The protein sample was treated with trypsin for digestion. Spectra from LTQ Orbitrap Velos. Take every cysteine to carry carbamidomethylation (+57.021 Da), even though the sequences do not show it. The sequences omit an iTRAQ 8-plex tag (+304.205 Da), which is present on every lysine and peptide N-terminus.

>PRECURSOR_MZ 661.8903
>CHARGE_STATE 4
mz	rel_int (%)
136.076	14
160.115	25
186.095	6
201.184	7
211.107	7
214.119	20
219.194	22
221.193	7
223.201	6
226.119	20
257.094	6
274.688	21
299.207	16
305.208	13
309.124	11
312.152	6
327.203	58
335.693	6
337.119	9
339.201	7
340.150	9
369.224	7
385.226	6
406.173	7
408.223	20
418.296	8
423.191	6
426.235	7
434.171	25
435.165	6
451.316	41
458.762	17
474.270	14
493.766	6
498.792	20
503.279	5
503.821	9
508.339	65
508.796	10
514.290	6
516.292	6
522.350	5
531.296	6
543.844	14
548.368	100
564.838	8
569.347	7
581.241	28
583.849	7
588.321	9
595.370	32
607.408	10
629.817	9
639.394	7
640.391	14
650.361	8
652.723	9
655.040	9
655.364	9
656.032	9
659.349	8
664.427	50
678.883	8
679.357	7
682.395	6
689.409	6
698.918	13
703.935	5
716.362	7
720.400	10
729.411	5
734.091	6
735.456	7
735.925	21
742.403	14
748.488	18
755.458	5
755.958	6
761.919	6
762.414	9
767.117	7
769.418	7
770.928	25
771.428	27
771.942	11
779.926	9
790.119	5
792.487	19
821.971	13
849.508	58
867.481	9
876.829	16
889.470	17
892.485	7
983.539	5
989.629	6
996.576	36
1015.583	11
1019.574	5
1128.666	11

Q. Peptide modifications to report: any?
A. Yes - deamidation on N3.

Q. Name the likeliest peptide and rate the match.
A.
* LHN[Deamidated]VFVIGNGTTPQISLPK, probability 0.95

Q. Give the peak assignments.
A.
y2^2 274.688
b3^2 335.693
int. PQI 339.201
b4^2 385.226
b1 418.296
int. PQIS 426.235
y1 451.316
b5^2 458.762
y7^2 543.844
y2 548.368
b7^2 564.838
b9^2 650.361
b10^2 678.883
b11-18^2 720.400
b11^2 729.411
y4 748.488
b12-18^2 770.928
b12-18^2 13C 771.428
b12^2 779.926
b14^2 892.485
b16-18^2 983.539
y6 989.629
b6 1015.583
b7 1128.666

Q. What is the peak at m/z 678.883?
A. That's b10^2 at m/z 678.883, in other words the first 10 residues (LHNVFVIGNG), charge 2+.

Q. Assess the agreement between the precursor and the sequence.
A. The calculated m/z equals 661.8875; accordingly, the error equals +4.2 ppm.

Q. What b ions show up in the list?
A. b1, b3, b4, b5, b6, b7, b9, b10, b11, b12 and b14.